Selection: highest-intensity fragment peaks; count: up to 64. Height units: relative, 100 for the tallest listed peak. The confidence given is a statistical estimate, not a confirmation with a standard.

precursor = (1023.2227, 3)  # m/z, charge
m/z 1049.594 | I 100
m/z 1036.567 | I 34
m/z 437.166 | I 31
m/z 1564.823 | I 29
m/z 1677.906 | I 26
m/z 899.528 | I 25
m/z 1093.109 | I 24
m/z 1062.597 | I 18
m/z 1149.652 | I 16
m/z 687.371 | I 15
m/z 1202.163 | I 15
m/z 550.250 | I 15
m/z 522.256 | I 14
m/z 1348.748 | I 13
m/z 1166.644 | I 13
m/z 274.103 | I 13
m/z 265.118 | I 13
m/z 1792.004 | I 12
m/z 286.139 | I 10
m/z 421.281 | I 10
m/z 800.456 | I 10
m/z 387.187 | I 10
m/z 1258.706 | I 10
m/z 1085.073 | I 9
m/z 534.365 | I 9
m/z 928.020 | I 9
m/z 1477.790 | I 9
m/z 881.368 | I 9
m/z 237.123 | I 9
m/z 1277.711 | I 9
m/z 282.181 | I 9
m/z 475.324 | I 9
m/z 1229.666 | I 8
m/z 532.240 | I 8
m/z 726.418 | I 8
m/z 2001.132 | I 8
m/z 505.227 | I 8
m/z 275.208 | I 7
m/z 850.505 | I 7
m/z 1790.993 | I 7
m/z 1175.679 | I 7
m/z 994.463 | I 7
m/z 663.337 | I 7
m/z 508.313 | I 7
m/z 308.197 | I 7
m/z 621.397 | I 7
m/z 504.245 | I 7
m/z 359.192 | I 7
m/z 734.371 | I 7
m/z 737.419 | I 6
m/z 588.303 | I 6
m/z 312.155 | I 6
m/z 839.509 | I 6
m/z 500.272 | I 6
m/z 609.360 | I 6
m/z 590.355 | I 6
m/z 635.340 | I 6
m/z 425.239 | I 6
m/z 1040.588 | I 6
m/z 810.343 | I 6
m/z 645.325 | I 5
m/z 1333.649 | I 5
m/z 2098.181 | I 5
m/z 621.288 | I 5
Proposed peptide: IVPVDIYVPGC(+57.02)PPTAEALIYGVIQLQNK
ID confidence: 60%
Neutral mass: 3066.646 Da
Fragment ions: y9 at 1062.597 | y10 at 1175.679 | y17++ at 928.020 | y20++ at 1085.073 | y27++ at 1477.790 | b7 at 800.456 | b8 at 899.528 | y6-NH3 at 726.418

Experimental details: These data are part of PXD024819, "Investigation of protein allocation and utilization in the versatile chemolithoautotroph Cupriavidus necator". The sample material stems from Cupriavidus necator H16. Conditions of this sample: strain: H16 (DSM 428); genome: GCA_000009285.2; material: whole cells; setting: chemostat steady state; medium: minimal medium, ammonium limitation (fructose carbon source); dilution rate: 0.20 per hour. Peptides were produced with trypsin as the protease. The peptide ions were fragmented by HCD; the mass spectrometer was Q Exactive HF.